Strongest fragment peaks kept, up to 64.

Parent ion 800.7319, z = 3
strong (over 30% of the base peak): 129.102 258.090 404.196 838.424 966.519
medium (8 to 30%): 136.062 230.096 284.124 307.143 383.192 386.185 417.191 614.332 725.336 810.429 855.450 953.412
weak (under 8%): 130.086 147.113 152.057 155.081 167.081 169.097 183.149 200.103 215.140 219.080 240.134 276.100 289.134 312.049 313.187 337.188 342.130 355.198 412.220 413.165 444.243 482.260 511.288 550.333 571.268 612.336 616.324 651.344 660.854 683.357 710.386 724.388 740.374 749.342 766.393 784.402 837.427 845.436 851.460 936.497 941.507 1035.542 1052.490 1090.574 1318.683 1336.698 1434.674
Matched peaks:
129.102 y1-H2O
130.086 y1-NH3
147.113 y1
155.081 int PG
230.096 int PC[+57.0215]-CO
258.090 int PC[+57.0215]
284.124 int PGE
289.134 y2-H2O
307.143 y2
383.192 int PGEV
386.185 y3-H2O
404.196 y3
412.220 int KPGE
417.191 b3
482.260 int PGEVV
550.333 int PGPGIK
571.268 b5
614.332 y5
683.357 y6-H3PO4
724.388 b14++
725.336 b7
784.402 y7-H3PO4
810.429 b16++
838.424 b8
953.412 y8
966.519 b9
1052.490 y9
1336.698 y13-H3PO4
1434.674 y13
What it could be:
#1 MERPGPGIKPGEVVATS[+79.9663]PLPC[+57.0215]K [99%]
Modified residues: phosphorylation on S17 and carbamidomethylation on C21; Molecular formula: C101H171N28O33PS2; Calculated monoisotopic mass: 2399.1742 Da; Error: -0.2 ppm; Bond coverage: 12 of 21; Source protein: Inositol-3-phosphate synthase 1 (Isyna1, Q9JHU9); Location: 508-529; Protein's organism: Mus musculus; Neutral mass: 2399.174 Da

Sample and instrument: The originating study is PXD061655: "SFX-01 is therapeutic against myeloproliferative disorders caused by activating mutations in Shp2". Taxon: Mus musculus. Sample conditions: material: CD11b+ myeloid bone marrow cells; genotype: Ptpn11 D61G heterozygous; time: 2 h; medium: serum-free medium; extract: TiO2-enriched phosphopeptides. Proteins were cut into peptides with trypsin. Instrument used: Q Exactive.